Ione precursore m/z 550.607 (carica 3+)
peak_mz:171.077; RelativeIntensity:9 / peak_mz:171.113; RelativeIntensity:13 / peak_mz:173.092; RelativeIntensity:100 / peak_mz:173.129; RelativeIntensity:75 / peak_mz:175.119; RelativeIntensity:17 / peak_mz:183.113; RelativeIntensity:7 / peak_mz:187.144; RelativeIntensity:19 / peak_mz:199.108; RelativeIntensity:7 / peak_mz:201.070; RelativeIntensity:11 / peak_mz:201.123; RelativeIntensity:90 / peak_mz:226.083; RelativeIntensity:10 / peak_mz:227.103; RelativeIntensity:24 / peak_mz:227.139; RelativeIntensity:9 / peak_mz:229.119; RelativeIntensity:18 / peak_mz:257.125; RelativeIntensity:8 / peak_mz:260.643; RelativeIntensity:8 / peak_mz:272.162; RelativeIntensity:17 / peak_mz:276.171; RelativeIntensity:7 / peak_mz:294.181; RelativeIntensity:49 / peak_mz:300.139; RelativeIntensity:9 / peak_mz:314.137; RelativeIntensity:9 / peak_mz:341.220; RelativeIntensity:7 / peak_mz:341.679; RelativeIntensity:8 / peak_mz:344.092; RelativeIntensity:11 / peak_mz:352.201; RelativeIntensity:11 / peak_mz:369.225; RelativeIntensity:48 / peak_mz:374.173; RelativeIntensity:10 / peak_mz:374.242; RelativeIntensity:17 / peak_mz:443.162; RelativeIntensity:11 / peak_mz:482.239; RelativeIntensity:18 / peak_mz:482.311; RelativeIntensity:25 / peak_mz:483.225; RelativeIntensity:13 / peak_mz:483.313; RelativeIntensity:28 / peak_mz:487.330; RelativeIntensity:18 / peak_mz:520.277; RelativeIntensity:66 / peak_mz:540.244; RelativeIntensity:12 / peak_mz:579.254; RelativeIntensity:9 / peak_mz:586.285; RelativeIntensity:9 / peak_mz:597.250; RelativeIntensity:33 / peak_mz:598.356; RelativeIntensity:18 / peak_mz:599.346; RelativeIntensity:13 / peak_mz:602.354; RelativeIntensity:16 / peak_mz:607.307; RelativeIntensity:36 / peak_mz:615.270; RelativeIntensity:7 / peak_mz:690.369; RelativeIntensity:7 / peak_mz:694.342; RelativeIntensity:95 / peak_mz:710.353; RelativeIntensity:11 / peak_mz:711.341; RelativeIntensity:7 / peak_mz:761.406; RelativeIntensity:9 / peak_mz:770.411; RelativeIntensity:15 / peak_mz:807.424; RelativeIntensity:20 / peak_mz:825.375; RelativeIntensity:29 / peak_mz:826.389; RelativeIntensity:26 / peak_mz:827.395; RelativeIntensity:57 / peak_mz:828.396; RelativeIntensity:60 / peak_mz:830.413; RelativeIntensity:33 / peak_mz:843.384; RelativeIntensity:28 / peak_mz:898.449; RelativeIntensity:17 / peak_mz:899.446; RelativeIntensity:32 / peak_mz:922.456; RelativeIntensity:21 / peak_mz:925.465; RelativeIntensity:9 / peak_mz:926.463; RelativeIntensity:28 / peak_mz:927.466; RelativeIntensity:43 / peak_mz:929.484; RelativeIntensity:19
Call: EGAK[GG]DIDISSPEFK (0.99)
Modified residues: a diglycine remnant of ubiquitin on K4
Elemental formula: C71H112N18O27
Theoretical neutral mass: 1648.7944 Da
Explained intensity: 29%
Cleavages seen: 7 of 13
Precursor neutral mass: 1648.799 Da
Residues whose order the peaks leave open: E1-D5, P11-E12, F13-K14
Matched peaks: {"y2+": 294.18, "y4+": 520.28, "y4++": 260.64, "y5+": 607.31, "y6+": 694.34, "y7+": 807.42, "y8+": 922.46, "b5+": 615.27, "b7+": 843.38, "y2-H2O+": 276.17, "b4-H2O+": 482.24, "b4-NH3+": 483.23, "b6-H2O+": 710.35, "b6-NH3+": 711.34, "b7-H2O+": 825.38, "int(SPE)": 314.14, "int(PEF)": 374.17, "int(K[GG]DID)": 586.29}

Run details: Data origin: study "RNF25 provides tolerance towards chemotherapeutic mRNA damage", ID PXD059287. The origin of the sample is Homo sapiens. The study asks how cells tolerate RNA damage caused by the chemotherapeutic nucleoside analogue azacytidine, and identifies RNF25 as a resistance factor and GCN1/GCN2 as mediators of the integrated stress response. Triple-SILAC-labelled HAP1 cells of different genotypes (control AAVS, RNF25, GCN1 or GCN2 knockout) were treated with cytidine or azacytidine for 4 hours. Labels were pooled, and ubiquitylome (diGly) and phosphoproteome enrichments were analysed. The sample: strain: HAP1; material: cells; dose: 5 µM; time: 4 hours; extract: diGly (ubiquitin remnant) peptide enrichment. Peptides were generated by digestion with trypsin. Spectra from Q Exactive Plus, fragmentation method HCD.